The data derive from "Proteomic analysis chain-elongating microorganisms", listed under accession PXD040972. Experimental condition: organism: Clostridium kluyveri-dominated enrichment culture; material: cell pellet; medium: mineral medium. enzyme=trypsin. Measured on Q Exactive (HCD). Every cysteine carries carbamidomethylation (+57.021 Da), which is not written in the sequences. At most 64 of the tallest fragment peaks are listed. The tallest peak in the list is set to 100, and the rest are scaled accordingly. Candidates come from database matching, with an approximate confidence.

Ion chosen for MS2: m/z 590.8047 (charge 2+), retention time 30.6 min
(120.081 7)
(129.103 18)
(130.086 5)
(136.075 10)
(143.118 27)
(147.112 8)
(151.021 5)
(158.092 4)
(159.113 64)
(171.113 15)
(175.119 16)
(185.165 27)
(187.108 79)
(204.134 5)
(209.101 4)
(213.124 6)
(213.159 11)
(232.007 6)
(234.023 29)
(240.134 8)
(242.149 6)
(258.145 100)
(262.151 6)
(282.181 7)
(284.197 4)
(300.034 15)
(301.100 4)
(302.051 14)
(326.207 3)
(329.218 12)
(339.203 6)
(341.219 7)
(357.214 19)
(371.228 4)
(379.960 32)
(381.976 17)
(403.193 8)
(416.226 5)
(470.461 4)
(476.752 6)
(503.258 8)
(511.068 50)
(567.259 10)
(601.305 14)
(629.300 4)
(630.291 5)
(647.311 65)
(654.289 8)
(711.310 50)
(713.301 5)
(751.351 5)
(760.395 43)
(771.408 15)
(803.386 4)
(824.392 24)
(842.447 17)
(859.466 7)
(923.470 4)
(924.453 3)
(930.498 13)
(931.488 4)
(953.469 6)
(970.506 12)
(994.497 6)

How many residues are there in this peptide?
It contains 12 residues.

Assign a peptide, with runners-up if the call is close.
SVAVLGSGTM(+15.99)SR
Reliability: 0.99

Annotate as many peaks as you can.
y1-NH3 at 158.09, a2 at 159.11, y1 at 175.12, b2 at 187.11, b3-H2O at 240.13, b3 at 258.15, y2 at 262.15, internal-AVL at 284.20, a4 at 329.22, b4-H2O at 339.20, internal-AVLG at 341.22, b4 at 357.21, y5-CH4SO at 503.26, y5 at 567.26, y7-CH4SO at 647.31, y6 at 654.29, y7 at 711.31, y8-CH4SO at 760.40, y8 at 824.39, y9-CH4SO at 859.47, y9 at 923.47, y10-CH4SO at 930.50, y10 at 994.50